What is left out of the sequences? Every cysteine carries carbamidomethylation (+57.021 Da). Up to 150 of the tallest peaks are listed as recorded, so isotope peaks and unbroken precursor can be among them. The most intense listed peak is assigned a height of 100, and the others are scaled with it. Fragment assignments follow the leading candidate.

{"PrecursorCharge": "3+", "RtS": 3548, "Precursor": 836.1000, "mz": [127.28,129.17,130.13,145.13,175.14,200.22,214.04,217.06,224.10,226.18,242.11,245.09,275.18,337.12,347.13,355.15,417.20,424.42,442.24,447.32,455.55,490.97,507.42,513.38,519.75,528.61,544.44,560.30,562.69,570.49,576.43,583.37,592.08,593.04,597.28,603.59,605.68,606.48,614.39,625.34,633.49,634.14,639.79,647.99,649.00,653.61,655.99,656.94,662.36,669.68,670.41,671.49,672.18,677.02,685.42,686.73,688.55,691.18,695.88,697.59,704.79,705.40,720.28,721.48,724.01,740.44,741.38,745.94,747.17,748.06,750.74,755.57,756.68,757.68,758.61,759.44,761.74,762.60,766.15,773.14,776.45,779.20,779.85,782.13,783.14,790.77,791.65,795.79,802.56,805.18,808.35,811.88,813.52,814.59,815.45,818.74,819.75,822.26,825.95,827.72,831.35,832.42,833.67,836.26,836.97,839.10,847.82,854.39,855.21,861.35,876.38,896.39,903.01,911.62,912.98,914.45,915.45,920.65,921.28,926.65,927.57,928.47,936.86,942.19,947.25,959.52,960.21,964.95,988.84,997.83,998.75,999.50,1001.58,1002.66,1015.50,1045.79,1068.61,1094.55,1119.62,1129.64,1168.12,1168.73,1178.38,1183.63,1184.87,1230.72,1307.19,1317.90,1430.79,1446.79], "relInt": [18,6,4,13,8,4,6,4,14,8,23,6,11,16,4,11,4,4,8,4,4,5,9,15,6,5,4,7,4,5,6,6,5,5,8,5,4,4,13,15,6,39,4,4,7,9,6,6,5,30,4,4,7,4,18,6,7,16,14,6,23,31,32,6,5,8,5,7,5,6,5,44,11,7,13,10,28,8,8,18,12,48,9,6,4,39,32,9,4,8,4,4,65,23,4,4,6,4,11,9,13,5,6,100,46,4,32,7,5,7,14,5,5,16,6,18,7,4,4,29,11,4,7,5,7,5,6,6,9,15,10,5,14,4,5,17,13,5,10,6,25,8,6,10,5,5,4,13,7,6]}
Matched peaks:
175.14,y1
513.38,y4
614.39,y5
685.42,y6
813.52,y8
926.65,y9
1068.61,y11
1183.63,y12
649.00,y13++
831.35,y16++
959.52,y18++
1045.79,y20++
779.20,y22+++
417.20,b4
662.36,b12++
720.28,b13++
755.57,b14++
790.77,b15++
847.82,b16++
911.62,b18++
947.25,b19++
145.13,a2
242.11,a3
997.83,b20++ or y10
814.59,y8 iso1
927.57,y9 iso1
Hits:
#1 TAPFGDQERAHLDAALGAATPIQR: confident
PTMs: none | Precursor error: +2.3 ppm | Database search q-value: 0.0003 | Observed mass: 2505.278 Da | Order not shown by the fragments: T1-A2, P3-F4, G5-D6, Q7-E8, R9-H11, G17-A18, P21-Q23

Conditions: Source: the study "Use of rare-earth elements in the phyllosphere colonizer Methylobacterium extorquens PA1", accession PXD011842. Sampled organism(s): Methylorubrum extorquens PA1. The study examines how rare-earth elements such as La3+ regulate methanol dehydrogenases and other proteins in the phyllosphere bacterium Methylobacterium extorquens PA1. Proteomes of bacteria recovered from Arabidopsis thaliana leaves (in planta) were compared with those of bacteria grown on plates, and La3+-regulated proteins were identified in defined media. Recorded for this sample: strain: PA1; material: bacterial cells. Protease for the digest: trypsin. MS instrument: Orbitrap Fusion | fragmentation: HCD. Fragment m/z values are accurate only to about 0.5.